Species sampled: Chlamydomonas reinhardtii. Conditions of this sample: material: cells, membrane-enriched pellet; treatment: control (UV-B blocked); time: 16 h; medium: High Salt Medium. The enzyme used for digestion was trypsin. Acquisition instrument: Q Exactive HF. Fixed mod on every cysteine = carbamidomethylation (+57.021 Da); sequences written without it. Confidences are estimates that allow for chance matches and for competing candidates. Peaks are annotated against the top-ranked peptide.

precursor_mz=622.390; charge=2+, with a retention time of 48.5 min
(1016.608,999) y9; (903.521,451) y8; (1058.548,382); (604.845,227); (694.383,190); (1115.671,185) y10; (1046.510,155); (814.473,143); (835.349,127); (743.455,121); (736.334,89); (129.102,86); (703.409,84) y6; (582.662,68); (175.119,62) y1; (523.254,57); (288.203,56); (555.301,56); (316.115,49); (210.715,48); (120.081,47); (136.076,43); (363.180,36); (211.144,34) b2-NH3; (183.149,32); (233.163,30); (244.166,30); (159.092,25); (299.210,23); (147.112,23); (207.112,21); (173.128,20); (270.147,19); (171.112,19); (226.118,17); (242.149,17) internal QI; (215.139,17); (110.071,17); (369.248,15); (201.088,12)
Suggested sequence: KVLSLSQILSR
Conf.: 0.98
Mods: none; Backbone bonds with an ion: 5 of 10; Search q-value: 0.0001; Protein: Small ribosomal subunit protein bS18c (rps18, O20032); Organism: Chlamydomonas reinhardtii; Precursor neutral mass: 1242.765 Da; Order not fixed by the main ion series: S4-L5, S6-S10